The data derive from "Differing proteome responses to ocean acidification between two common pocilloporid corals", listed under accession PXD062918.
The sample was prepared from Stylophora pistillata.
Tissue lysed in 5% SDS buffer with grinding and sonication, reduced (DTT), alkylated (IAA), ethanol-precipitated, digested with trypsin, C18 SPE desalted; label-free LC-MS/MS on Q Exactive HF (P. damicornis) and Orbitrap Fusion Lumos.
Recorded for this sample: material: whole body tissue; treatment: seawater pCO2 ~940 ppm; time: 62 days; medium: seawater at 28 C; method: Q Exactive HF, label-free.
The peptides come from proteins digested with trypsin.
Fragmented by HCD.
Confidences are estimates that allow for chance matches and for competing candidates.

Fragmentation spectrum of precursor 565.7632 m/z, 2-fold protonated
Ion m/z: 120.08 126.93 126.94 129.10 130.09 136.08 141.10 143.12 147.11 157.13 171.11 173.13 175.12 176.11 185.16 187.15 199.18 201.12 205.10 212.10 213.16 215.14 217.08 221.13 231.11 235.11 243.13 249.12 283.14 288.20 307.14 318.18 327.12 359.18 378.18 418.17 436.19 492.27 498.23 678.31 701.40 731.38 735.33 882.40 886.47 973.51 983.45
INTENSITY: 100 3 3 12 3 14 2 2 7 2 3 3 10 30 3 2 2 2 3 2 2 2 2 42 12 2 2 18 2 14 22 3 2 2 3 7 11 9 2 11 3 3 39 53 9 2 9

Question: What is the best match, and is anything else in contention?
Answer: FTFGLEEC[Carbamidomethyl]K (confidence 99%)

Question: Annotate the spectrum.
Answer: 147.11 (y1), 307.14 (y2), 436.19 (y3), 678.31 (y5), 735.33 (y6), 882.40 (y7), 983.45 (y8), 249.12 (b2), 129.10 (y1-H2O), 130.09 (y1-NH3), 418.17 (y3-H2O), 231.11 (b2-H2O), 378.18 (b3-H2O), 221.13 (a2), 143.12 (int GL-CO), 171.11 (int GL), 205.10 (int FG), 215.14 (int LE-CO), 243.13 (int LE), 318.18 (int FGL), 120.08 (imm F)

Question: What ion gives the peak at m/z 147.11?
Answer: m/z 147.11, ion y1, the last residue (K), charge 1+.

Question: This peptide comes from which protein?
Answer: CUB and zona pellucida-like domain-containing protein 1 (Cuzd1, A0A2B4SE83), residues 201 to 209.

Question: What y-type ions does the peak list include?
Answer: y1, y2, y3, y5, y6, y7 and y8.